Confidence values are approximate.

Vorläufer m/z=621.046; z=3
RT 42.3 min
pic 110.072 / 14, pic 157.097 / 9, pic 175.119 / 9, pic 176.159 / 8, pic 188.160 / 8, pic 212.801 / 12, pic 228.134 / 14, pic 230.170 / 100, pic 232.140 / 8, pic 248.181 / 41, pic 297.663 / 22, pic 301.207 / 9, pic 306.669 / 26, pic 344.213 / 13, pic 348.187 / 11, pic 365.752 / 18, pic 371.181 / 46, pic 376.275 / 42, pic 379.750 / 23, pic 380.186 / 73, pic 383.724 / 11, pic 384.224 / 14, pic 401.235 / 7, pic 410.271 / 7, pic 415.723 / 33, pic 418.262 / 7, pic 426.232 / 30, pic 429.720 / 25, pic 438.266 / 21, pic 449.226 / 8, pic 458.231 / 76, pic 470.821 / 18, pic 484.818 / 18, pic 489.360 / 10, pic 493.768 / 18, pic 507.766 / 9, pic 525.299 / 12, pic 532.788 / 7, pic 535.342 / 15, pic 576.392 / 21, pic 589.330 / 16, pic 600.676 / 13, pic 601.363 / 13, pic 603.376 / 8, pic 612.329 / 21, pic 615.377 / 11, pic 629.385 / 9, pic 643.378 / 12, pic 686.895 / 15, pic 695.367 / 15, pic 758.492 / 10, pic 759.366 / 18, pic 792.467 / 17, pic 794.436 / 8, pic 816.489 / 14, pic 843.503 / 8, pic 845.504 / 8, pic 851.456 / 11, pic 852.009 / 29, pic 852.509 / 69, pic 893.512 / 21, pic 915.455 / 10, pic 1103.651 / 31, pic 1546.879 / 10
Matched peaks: 376.275 = y1 +K[+229.1629] | 489.360 = y2 +I | 576.392 = y3 +S | 792.467 = y5 +SE | 893.512 = y6 +T | 1103.651 = y8 +PI | 344.213 = b1 +[+229.1629]-N | 401.235 = b2 +G | 758.492 = b3 +K[+229.1629] | 379.750 = b3^2 | 484.818 = b5^2 +PI | 535.342 = b6^2 +T | 643.378 = b8^2 +SE | 686.895 = b9^2 +S | 615.377 = prec-NH3^3 | 230.170 = cleaved tag
Peptide matches:
#1 [+229.1629]-NGK[+229.1629]PITSESIK[+229.1629], confident
Modifications: a TMT 6/10/11-plex tag on the N-terminus, a TMT 6/10/11-plex tag on K3 and a TMT 6/10/11-plex tag on K11
Calculated monoisotopic mass: 1860.1289 Da
Bond coverage: 8 of 10
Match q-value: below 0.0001
Protein: ATP-dependent 6-phosphofructokinase, muscle type (PFKM, Q867C9)
Position in protein: 270-280
Taxon: Equus caballus
Residues the ladder does not order: P4-I5, S7-E8

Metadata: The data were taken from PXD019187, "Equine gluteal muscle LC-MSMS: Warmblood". Biological source: Equus caballus. Experimental condition: strain: Warmblood; material: gluteus medius muscle; mixed groups: myofibrillar myopathy and control horses in one TMT10 set; extract: RIPA buffer protein extract, tryptic peptides. The digest was prepared with trypsin. Data acquired on Q Exactive HF.